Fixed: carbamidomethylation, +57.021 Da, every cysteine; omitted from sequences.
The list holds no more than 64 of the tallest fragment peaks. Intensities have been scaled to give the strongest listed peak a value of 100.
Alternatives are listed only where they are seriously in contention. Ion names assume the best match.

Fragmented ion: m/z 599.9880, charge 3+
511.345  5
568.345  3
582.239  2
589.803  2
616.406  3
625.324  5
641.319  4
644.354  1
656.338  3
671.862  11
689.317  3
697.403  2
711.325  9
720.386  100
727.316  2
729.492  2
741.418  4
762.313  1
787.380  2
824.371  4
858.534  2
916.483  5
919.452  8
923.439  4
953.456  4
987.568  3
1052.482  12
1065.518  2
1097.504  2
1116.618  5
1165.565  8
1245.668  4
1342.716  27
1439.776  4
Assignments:
* 616.406 = y5
* 729.492 = y6
* 858.534 = y7
* 987.568 = y8
* 1116.618 = y9
* 1245.668 = y10
* 1342.716 = y11
* 671.862 = y11++
* 1439.776 = y12
* 720.386 = y12++
* 582.239 = internal PPEEE
* 727.316 = internal PEEEEI
Top candidate: TVSAPPEEEEIVELKK [0.99]
PTMs: none
Elemental formula: C79H132N18O29
Precursor error: +0.8 ppm
Matched intensity: 64%
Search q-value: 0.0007
Observed mass: 1796.942 Da
Specificity: one end was not made by the enzyme

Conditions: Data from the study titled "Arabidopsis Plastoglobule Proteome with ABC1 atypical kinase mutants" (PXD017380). Material from Arabidopsis thaliana was analysed. The enzyme used for digestion was trypsin. The spectra were recorded on Q Exactive.